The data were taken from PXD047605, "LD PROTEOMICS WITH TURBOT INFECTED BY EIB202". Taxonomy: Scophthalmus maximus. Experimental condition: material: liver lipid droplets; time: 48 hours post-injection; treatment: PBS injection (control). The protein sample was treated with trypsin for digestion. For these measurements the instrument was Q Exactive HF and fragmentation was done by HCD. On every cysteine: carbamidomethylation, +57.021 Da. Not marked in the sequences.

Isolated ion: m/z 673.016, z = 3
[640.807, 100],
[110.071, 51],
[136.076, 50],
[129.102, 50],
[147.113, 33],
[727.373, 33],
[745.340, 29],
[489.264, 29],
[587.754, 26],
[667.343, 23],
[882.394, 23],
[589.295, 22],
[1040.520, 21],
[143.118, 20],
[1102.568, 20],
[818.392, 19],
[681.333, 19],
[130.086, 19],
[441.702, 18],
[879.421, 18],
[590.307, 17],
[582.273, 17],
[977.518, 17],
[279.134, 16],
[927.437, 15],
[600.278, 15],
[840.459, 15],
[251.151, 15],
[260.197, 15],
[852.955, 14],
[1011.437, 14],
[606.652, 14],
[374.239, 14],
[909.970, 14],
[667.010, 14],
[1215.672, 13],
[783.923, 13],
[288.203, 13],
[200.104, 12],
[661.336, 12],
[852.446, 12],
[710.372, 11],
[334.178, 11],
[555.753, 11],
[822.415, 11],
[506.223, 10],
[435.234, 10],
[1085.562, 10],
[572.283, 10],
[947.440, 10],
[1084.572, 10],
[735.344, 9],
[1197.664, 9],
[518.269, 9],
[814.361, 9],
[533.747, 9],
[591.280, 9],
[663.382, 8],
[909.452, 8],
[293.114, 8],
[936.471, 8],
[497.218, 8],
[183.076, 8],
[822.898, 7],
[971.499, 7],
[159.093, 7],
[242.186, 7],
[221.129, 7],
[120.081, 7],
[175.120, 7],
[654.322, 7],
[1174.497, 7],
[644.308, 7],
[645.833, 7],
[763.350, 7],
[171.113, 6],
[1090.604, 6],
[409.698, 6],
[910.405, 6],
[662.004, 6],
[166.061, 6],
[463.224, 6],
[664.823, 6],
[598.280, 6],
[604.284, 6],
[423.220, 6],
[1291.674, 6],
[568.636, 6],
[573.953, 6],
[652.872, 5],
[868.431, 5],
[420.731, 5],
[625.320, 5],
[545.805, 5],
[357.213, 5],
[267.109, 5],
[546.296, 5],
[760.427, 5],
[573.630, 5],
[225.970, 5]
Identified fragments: 147.113 y1, 260.197 y2, 374.239 y3, 489.264 y4, 590.307 y5, 727.373 y6, 840.459 y7, 420.731 y7²⁺, 977.518 y8, 1090.604 y9, 545.805 y9²⁺, 652.872 y11²⁺, 710.372 y12²⁺, 783.923 y13²⁺, 852.446 y14²⁺, 568.636 y14³⁺, 909.452 y15²⁺, 606.652 y15³⁺, 200.104 b2, 598.280 b5, 814.361 b7, 927.437 b8, 1040.520 b9, 589.295 b10²⁺, 645.833 b11²⁺, 822.415 b14²⁺, 879.421 b15²⁺, 129.102 y1-H2O, 130.086 y1-NH3, 242.186 y2-H2O, 357.213 y3-NH3, 183.076 b2-NH3, 910.405 b8-NH3, 667.010 parent-H2O³⁺, 667.343 parent-NH3³⁺, 110.071 Imm-H, 120.081 Imm-F
Peptide call: AQNHFDTIIHLHTN(+0.98)NIK, probable, 90%; alternatively AQNHFDTIIHLHTNN(+0.98)IK, unlikely, 5%
Too few site-determining ions to place the modification firmly.
Modifications: deamidation on N14
Bonds covered: 15 of 16
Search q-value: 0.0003